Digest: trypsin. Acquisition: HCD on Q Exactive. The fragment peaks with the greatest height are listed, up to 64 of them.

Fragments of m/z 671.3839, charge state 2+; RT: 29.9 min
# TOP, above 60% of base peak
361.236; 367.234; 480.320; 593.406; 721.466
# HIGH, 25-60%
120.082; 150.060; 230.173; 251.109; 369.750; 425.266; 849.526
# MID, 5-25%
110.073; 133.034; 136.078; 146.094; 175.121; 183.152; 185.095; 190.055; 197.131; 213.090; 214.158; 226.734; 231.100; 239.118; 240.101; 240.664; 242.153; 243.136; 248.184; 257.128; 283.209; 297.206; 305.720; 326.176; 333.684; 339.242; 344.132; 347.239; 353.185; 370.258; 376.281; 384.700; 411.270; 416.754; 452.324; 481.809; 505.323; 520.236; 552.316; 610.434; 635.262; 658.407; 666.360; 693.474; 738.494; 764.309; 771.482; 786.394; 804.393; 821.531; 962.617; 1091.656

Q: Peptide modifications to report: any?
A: Yes, this peptide carries a TMT 6/10/11-plex tag on the N-terminus.

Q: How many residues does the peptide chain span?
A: 9 residues long.

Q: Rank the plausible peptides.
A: [+229.1629]-HILQQLETM
Assignment confidence: firm, 99%

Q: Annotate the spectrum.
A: b3 = 593.406, b4 = 721.466, b2 = 480.320, b1 = 367.234, b4++ = 361.236, b5 = 849.526, b5++ = 425.266, tag ion = 230.173, y1 = 150.060, y2 = 251.109, imm. H = 110.073, b5-NH3++ = 416.754, internal LQ = 242.153, a2 = 452.324, a5 = 821.531, a4 = 693.474, internal ET-H2O = 213.090, internal QQ = 257.128, b6 = 962.617, internal LE = 243.136, a1 = 339.242, internal LQ-CO = 214.158, internal ET = 231.100, b6++ = 481.809, b7 = 1091.656

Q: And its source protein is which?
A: Small ribosomal subunit protein eS19z (RPS19A, Q9SGA6), residues 103 to 111; it is shared, with other genes numbering 2.

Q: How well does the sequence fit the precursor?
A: m/z (calc) = 671.3735; error = +15.4 ppm.

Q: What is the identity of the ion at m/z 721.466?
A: The peak at m/z 721.466 is assigned to b4, which represents the first 4 residues (HILQ), charge 1+.